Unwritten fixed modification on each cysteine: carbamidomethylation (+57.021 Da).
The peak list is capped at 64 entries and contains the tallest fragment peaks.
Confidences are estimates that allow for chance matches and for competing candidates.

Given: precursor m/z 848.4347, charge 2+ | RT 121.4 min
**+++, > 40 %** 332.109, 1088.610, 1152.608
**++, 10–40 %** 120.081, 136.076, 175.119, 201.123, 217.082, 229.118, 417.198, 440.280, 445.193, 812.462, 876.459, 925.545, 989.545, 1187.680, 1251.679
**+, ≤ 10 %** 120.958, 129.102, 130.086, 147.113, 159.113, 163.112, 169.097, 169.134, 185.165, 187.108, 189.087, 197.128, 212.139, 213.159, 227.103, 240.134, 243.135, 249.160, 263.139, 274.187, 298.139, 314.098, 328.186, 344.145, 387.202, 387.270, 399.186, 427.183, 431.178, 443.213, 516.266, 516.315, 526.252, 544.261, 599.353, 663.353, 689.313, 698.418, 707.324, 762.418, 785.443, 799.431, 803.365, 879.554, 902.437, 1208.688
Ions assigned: imm. Y (136.076) | y1 (175.119) | int. LV-CO (185.165) | a2 (189.087) | int. DL-CO (201.123) | int. LV (213.159) | b2 (217.082) | int. DL (229.118) | int. EL (243.135) | int. VY (263.139) | y2 (274.187) | b3-H2O (314.098) | int. DLV (328.186) | b3 (332.109) | int. DDL (344.145) | y3 (387.270) | a4 (417.198) | b4-H2O (427.183) | int. DDLV (443.213) | b4 (445.193) | a5 (516.266) | y4 (516.315) | b5-H2O (526.252) | b5 (544.261) | y5-CH4SO (599.353) | y5 (663.353) | b6-H2O (689.313) | y6-CH4SO (698.418) | b6 (707.324) | y6 (762.418) | y7-CH4SO (812.462) | y7 (876.459) | y8-CH4SO (925.545) | y8 (989.545) | y9-CH4SO (1088.610) | y9 (1152.608) | y10-CH4SO (1187.680) | y10 (1251.679)
Peptide call: TDDLVYLNVM(+15.99)ELVR - near certain
Modifications: oxidation on M10 | Theoretical neutral mass: 1694.8549 Da | Precursor mass error: -0.0 ppm | Explained intensity: 81% | Bonds covered: 12 of 13 | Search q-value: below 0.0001 | Protein match: Protein-tyrosine kinase 2-beta (PTK2B, Q14289) | Species: Homo sapiens

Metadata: The sample originates from Homo sapiens. Sample conditions: strain: MOLM-14; material: cells; genotype: NRAS G12C; extract: multiplexed kinase inhibitor bead enrichment. Proteins were subjected to digestion with trypsin. Peptides were fragmented with HCD and the spectra were recorded on Q Exactive HF.